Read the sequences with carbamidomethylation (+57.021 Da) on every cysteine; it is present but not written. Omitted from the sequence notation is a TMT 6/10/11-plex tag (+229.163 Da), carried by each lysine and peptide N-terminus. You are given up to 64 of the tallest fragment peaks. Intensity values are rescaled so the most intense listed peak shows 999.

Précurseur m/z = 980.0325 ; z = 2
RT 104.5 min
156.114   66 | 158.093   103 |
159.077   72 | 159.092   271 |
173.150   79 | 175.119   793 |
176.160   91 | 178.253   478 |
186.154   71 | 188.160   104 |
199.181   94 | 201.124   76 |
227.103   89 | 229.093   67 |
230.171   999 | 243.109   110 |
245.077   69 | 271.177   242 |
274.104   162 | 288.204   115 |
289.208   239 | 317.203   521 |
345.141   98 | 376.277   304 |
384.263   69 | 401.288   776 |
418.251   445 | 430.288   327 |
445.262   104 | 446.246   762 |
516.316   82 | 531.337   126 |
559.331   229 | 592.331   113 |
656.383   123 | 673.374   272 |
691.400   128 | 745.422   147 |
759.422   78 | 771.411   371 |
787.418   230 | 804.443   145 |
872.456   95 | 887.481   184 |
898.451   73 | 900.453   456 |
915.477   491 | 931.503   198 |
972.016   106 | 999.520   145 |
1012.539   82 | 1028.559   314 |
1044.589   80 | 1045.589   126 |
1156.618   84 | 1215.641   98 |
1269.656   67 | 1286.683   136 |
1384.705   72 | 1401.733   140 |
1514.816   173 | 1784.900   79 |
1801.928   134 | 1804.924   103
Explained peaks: 175.119 y1+, 288.204 y2+, 401.288 y3+, 516.316 y4+, 745.422 y7+, 931.503 y8+, 1044.589 y9+, 1286.683 y11+, 317.203 b1+, 446.246 b2+, 559.331 b3+, 673.374 b4+, 787.418 b5+, 915.477 b6+, 1028.559 b7+, 158.093 y1-NH3+, 271.177 y2-NH3+, 384.263 y3-NH3+, 1269.656 y11-NH3+, 898.451 b6-NH3+, 289.208 a1+, 418.251 a2+, 531.337 a3+, 759.422 a5+, 887.481 a6+, 159.077 AS internal, 229.093 NN internal, 243.109 NQ internal, 274.104 SAD internal, 345.141 ASAD internal, 159.092 imm. W, 230.171 cleaved tag
Best match: SELNNQLWASADILR
Confidence: 99%
Modified residues: only the fixed ones | Theoretical neutral mass: 1958.0424 Da | Precursor mass error: +4.1 ppm | Share of listed intensity explained: 64% | Protein's organism: Desulfitobacterium hafniense | Measured neutral mass: 1958.050 Da | Order taken from the database: A9-A11

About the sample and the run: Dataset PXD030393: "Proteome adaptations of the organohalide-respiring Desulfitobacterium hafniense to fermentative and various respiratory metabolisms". The sample was sourced from Desulfitobacterium hafniense DCB-2. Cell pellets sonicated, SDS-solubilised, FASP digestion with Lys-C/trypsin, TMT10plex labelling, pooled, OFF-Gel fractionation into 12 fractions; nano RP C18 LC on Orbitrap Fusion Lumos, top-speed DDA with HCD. Proteolytic enzyme: trypsin. Instrument: Orbitrap Fusion Lumos, HCD.